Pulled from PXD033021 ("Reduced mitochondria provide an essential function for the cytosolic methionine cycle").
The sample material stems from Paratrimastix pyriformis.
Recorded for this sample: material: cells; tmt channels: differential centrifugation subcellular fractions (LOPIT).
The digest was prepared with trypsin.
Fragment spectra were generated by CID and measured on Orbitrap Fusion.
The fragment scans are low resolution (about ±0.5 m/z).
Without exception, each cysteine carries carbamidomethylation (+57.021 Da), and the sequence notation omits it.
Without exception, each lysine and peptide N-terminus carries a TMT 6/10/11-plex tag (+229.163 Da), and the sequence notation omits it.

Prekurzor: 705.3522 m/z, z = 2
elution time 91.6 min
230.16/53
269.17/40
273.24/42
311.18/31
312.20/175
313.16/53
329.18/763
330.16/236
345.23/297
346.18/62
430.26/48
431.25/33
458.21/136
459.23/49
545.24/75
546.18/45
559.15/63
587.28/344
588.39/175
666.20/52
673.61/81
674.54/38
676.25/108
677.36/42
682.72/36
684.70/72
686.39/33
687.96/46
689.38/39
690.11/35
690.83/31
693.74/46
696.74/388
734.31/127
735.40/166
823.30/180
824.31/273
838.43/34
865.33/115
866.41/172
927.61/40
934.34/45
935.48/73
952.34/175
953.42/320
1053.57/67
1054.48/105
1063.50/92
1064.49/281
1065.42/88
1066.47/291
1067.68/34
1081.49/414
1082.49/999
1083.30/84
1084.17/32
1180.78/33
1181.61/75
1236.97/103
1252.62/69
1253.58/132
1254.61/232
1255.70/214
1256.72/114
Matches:
  DIEFMSEPGR (confidence 99%)
Mods: only the fixed ones; Elemental formula: C58[13C]4H97N14[15N]O20S; Mass error: +2.8 ppm; Species: Paratrimastix pyriformis; Neutral mass: 1408.690 Da; Residues the ladder does not order: S6-E7, P8-R10
Peaks accounted for: y3 = 329.18, b7 = 1081.49, p-H2O²⁺ = 696.74, b3 = 587.28, b1 = 345.23, y7 = 823.30, b3 iso1 = 588.39, y8 = 952.34, y3-NH3 = 312.20, y4 or b2 = 458.21, b4 = 734.31, b5 = 865.33, y6 = 676.25, b7-H2O = 1063.50, y9 = 1065.42, y5 = 545.24, a2 = 430.26, y6 iso1 = 677.36, y5²⁺ = 273.24, y3-H2O = 311.18